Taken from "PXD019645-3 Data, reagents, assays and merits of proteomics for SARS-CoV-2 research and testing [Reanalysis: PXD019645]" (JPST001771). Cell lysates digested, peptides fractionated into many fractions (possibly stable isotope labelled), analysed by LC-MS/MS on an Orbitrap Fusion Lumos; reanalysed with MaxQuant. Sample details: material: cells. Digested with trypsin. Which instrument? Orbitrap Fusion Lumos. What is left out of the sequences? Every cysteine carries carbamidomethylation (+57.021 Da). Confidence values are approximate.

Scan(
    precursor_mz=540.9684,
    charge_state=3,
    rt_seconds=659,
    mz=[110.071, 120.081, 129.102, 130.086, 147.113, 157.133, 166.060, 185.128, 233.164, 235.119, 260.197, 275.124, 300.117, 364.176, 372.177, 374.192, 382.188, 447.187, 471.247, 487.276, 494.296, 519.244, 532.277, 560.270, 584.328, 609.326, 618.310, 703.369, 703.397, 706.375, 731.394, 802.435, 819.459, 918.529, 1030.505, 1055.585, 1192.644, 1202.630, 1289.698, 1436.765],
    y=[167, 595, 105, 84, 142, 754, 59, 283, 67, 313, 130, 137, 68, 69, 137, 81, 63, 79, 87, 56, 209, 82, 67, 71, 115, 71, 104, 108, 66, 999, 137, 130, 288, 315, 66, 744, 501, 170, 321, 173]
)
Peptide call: ALFPHHVIPDSFLK
Confidence: 0.99
Elemental formula: C79H117N19O18 | Theoretical neutral mass: 1619.8824 Da | Mass error: +0.6 ppm | Explained intensity: 90% | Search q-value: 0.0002
Annotated peaks: 110.071 = imm H | 120.081 = imm F | 129.102 = y1-H2O+ | 130.086 = y1-NH3+ | 147.113 = y1+ | 157.133 = a2+ | 185.128 = b2+ | 235.119 = internal-PH | 260.197 = y2+ | 275.124 = internal-HH | 300.117 = internal-PDS | 372.177 = internal-PHH | 374.192 = internal-HHV | 382.188 = internal-FPH | 447.187 = internal-PDSF | 471.247 = internal-PHHV | 487.276 = internal-HHVI | 494.296 = y4+ | 519.244 = internal-FPHH | 560.270 = internal-PDSFL | 584.328 = internal-PHHVI | 609.326 = y5+ | 703.369 = b6+ | 706.375 = y6+ | 802.435 = b7+ | 819.459 = y7+ | 918.529 = y8+ | 1055.585 = y9+ | 1192.644 = y10+ | 1289.698 = y11+ | 1436.765 = y12+